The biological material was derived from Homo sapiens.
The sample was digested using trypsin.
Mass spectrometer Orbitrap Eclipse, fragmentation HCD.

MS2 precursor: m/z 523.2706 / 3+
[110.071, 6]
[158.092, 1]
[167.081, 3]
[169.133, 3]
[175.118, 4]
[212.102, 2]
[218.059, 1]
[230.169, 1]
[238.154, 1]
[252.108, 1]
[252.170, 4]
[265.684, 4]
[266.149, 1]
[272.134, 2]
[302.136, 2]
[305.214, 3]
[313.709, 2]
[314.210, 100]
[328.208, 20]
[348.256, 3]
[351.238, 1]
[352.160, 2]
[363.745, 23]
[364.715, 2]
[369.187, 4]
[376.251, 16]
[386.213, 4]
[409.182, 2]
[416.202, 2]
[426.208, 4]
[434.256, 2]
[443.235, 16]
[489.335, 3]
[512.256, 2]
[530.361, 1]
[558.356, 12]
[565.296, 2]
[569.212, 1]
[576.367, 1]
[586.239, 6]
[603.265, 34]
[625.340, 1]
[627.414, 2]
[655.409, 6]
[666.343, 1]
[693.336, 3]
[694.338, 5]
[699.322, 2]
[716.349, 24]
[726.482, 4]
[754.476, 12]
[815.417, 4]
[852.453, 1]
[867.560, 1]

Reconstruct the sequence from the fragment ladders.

With m/z 523.2706 and charge 3+, the precursor has a neutral mass of 1566.790 Da.

Stepping through the y ions from the C-terminus, beginning from water plus a proton (19.018):
y1 175.118: +156.100 = R
y3 386.213: +211.095 = a gap consistent with N + P
y4 443.235: +57.022 = G
y5 603.265: +160.030 = C(+57.02)
y6 716.349: +113.084 = L/I
y7 815.417: +99.068 = V
From the final y ion to the full peptide (MH+): 752.38 = a gap that this step does not resolve

b series (read from the N-terminus; start 1.007, a proton):
b1 376.251: +375.244 = A with the terminal +304.21
b2 489.335: +113.084 = L/I
b 852.453: +363.118 = a gap that this step does not resolve

Between the cleavages of b 489.335 and y 815.417, by the precursor mass: 264.05 = a gap that this step does not resolve

These singly charged ions give only part of the sequence: [TMTpro]-AL[264.05]VLC[Carbamidomethyl]G[211.095]R. I and L are not distinguished.

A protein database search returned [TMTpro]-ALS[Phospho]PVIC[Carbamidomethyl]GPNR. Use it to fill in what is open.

- S[Phospho]P: calculated 264.051, observed 264.05
- PN: calculated 211.096, observed 211.095
The whole peptide comes to 1566.791 Da, against 1566.790 measured.

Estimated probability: 99%
Assigned peaks: y(1)-NH3 158.09, y(1) 175.12, internal-PN 212.10, internal-C[Carbamidomethyl]G 218.06, y(2)-NH3 272.13, y(5) 2+ 302.14, tag ion 305.21, a(1) 348.26, y(3)-NH3 369.19, b(1) 376.25, y(3) 386.21, y(4)-NH3 426.21, y(4) 443.24, b(2) 489.34, b(3)-H3PO4 558.36, y(5)-NH3 586.24, y(5) 603.27, b(4)-H3PO4 655.41, y(6)-NH3 699.32, y(6) 716.35, b(5)-H3PO4 754.48, y(7) 815.42, b(5) 852.45, b(6)-H3PO4 867.56